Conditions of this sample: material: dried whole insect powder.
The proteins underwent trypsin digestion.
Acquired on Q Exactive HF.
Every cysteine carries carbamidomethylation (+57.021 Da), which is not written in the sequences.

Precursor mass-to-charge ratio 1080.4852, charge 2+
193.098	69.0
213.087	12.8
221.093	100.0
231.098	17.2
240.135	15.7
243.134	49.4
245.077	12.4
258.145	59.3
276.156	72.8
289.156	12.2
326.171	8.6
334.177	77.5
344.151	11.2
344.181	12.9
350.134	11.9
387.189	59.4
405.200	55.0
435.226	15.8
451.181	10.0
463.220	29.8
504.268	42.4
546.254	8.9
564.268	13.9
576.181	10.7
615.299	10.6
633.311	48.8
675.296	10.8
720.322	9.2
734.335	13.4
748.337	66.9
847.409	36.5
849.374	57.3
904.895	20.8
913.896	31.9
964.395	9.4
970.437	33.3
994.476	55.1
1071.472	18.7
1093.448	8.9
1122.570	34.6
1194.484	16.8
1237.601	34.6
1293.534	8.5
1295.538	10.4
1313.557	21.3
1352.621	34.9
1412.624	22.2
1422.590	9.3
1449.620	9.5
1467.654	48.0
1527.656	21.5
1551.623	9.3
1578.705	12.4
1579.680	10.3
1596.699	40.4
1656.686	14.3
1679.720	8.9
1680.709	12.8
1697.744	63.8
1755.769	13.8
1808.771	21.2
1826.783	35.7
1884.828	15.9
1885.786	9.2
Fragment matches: 221.093 = b2 | 334.177 = b3 | 276.156 = y2 | 193.098 = a2 | 748.337 = y6 | 1697.744 = y14 | 387.189 = y3-H2O | 258.145 = y2-H2O | 849.374 = y14²⁺ | 994.476 = y8 | 405.200 = y3 | 243.134 = int. IE | 633.311 = y5 | 1467.654 = y12 | 504.268 = y4 | 1596.699 = y13 | 847.409 = y7 | 1826.783 = y15 | 1352.621 = y11 | 1237.601 = y10 | 1122.570 = y9 | 970.437 = y16²⁺ | 913.896 = y15²⁺ | 463.220 = b4 | 1412.624 = b12 | 1527.656 = b13 | 1313.557 = b11 | 1808.771 = y15-H2O | 904.895 = y15-H2O²⁺ | 1071.472 = parent-H2O²⁺ | 231.098 = int. ET | 435.226 = a4 | 1656.686 = b14 | 564.268 = b5 | 1755.769 = b15 | 734.335 = y12²⁺ | 344.181 = int. IET | 213.087 = int. ET-H2O | 1680.709 = y14-NH3 | 245.077 = int. ED | 675.296 = b6-H2O | 615.299 = y5-H2O | 1295.538 = b11-H2O | 1579.680 = y13-NH3 | 546.254 = b5-H2O | 1679.720 = y14-H2O | 326.171 = int. IET-H2O
Match: GYIETEDDDKFVDEVEEK [almost certain]
Modified residues: none; Mass error: +5.9 ppm; Cleavages seen: 15 of 17; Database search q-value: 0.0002; Protein match: Apolipophorins (Q9U943); Location: 683-700